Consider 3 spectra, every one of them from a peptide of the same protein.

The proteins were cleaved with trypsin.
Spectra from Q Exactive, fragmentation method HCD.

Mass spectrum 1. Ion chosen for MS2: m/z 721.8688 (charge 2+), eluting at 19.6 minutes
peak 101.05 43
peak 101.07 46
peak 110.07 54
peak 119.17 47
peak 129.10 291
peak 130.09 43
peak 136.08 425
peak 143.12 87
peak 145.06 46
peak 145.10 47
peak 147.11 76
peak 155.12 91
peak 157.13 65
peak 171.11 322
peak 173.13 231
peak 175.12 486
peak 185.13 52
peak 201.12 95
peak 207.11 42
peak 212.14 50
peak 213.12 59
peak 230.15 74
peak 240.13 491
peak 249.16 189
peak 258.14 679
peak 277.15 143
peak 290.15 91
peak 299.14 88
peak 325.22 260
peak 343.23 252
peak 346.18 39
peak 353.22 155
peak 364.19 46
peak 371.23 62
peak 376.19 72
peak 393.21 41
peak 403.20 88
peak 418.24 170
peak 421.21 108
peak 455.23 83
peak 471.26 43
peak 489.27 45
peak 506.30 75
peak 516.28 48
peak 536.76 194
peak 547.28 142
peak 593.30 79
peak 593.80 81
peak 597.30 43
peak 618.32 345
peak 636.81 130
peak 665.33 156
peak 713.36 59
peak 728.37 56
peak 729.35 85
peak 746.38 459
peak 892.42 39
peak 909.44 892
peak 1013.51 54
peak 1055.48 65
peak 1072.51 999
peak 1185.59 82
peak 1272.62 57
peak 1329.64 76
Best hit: LGSIYYQAEKDR
Certainty: 99%
Alternative assignments: none in contention
Peak labels: y1 (175.12), y2 (290.15), y3 (418.24), y4 (547.28), y5 (618.32), y6 (746.38), y7 (909.44), y7^2 (455.23), y8 (1072.51), y8^2 (536.76), y9 (1185.59), y9^2 (593.30), y10 (1272.62), y10^2 (636.81), y11 (1329.64), y11^2 (665.33), b2 (171.11), b3 (258.14), b4 (371.23), y6-18 (728.37), y6-17 (729.35), y7-17 (892.42), y8-17 (1055.48), b3-18 (240.13), b4-18 (353.22), b5-18 (516.28), a2 (143.12), a3 (230.15), a4 (343.23), internal-GS (145.06), internal-SI-28 (173.13), internal-SI (201.12), internal-IY-28 (249.16), internal-IY (277.15), internal-SIY-18 (346.18), internal-SIY (364.19), internal-GSIY (421.21), Imm-Q (101.07), Imm-Y (136.08), y9^2 isotope (593.80)

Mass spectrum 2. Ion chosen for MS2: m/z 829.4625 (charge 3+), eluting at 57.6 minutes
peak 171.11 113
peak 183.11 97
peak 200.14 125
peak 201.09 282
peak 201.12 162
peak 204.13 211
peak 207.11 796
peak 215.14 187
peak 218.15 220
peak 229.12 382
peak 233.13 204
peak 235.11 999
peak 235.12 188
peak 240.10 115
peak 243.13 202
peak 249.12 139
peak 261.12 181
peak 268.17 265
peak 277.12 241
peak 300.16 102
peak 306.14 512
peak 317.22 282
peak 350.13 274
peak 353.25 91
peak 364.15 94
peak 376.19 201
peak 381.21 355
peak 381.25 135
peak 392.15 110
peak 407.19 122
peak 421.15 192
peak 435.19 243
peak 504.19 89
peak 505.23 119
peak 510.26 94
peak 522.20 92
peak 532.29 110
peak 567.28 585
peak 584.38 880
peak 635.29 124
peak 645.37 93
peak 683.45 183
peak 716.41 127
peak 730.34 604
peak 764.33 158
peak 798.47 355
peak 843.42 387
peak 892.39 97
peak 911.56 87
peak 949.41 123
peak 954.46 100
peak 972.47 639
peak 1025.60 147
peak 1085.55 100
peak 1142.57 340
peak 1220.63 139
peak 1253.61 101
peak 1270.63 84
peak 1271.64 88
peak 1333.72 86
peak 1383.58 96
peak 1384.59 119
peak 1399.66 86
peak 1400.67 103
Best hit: LDFEPTPHVLALQNIDVPGIIGK
Certainty: 99%
Alternative assignments: none in contention
Peak labels: y2 (204.13), y3 (317.22), y6 (584.38), y7 (683.45), y8 (798.47), y9 (911.56), y10 (1025.60), b2 (229.12), b3 (376.19), b4 (505.23), b11 (1220.63), b12 (1333.72), a2 (201.12), internal-PGI (268.17), internal-PGII (381.25), internal-DFE (392.15), internal-PTPHV (532.29), internal-PTPHVL (645.37)

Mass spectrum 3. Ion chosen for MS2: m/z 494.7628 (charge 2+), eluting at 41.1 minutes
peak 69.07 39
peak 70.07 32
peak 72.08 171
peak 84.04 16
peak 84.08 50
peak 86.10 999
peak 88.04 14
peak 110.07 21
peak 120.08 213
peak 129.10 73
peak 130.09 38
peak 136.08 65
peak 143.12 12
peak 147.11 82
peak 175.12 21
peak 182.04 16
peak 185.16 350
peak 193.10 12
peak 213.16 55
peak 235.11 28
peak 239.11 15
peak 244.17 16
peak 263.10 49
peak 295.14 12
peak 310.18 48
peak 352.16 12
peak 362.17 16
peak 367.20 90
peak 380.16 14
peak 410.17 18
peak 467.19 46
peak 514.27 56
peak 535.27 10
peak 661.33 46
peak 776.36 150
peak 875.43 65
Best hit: IVDFFGYK
Certainty: 99%
Alternative assignments: none in contention
Peak labels: y1 (147.11), y2 (310.18), y3 (367.20), y4 (514.27), y5 (661.33), y6 (776.36), y7 (875.43), b2 (213.16), y1-18 (129.10), y1-17 (130.09), a2 (185.16), internal-DF-28 (235.11), internal-DF (263.10), internal-FF (295.14), internal-FFG (352.16), internal-VDF (362.17), internal-DFF (410.17), internal-DFFG (467.19), Imm-V (72.08), Imm-K-17 (84.08), Imm-L/I (86.10), Imm-D (88.04), Imm-F (120.08), Imm-Y (136.08)

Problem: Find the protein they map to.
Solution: D-3-phosphoglycerate dehydrogenase (serA, L7VNB8, Thermoclostridium stercorarium).

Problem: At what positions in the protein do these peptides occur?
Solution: LGSIYYQAEKDR (342-353), IVDFFGYK (446-453), LDFEPTPHVLALQNIDVPGIIGK (454-476).

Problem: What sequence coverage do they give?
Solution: The covered part amounts to 43 of 534 residues (8%).